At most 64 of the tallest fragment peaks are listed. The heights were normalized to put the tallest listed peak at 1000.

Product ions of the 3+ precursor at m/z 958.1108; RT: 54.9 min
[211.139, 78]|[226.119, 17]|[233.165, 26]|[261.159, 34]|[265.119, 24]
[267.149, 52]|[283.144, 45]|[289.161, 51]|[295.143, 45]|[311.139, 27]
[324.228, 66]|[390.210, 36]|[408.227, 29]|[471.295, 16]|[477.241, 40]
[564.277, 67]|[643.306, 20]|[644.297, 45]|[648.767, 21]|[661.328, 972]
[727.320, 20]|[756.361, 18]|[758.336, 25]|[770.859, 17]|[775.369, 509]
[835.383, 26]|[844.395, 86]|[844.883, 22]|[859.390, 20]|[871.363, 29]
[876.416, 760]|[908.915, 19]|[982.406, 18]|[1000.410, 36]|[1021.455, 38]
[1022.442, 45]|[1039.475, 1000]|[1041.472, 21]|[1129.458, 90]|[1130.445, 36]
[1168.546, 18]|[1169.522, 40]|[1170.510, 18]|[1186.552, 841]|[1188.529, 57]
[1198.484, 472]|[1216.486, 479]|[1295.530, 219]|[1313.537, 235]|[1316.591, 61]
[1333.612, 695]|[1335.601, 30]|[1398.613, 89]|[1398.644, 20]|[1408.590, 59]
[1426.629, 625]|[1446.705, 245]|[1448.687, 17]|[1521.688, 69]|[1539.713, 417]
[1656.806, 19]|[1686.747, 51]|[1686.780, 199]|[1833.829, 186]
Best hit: YTHTHSGSEESPILFFYTNPSSTGGR, 0.99
Mods: none; Elemental formula: C127H182N34O43; Precursor error: +0.2 ppm; Matched intensity: 93%; Protein's organism: Sordaria macrospora; Observed mass: 2871.311 Da
Peaks accounted for: 233.165 is internal LF-CO, 261.159 is internal LF, 265.119 is b2, 267.149 is internal FF-CO, 283.144 is internal FY-CO, 289.161 is y3, 295.143 is internal FF, 311.139 is internal FY, 324.228 is internal PIL, 390.210 is y4, 408.227 is internal LFF, 471.295 is internal PILF, 477.241 is y5, 564.277 is y6, 643.306 is y7-H2O, 644.297 is y7-NH3, 661.328 is y7, 727.320 is b6, 758.336 is y8-NH3, 775.369 is y8, 859.390 is y9-NH3, 871.363 is b8, 876.416 is y9, 982.406 is b9-H2O, 1000.410 is b9, 1021.455 is y10-H2O, 1022.442 is y10-NH3, 1039.475 is y10, 1129.458 is b10, 1168.546 is y11-H2O, 1169.522 is y11-NH3, 1186.552 is y11, 1198.484 is b11-H2O, 1216.486 is b11, 1295.530 is b12-H2O, 1313.537 is b12, 1316.591 is y12-NH3, 1333.612 is y12, 1408.590 is b13-H2O, 1426.629 is b13, 1446.705 is y13, 1521.688 is b14-H2O, 1539.713 is b14, 1656.806 is y15, 1686.780 is b15, 1833.829 is b16

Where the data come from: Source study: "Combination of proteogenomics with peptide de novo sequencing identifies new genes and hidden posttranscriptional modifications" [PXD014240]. Species sampled: Sordaria macrospora. Conditions of this sample: strain: R19027 (wild type); genotype: wild type; genome: PRJNA391581; material: mycelium; time: 7 days; medium: BMM liquid medium; method: trypsin digestion, pH 8. Proteins were cut into peptides with trypsin.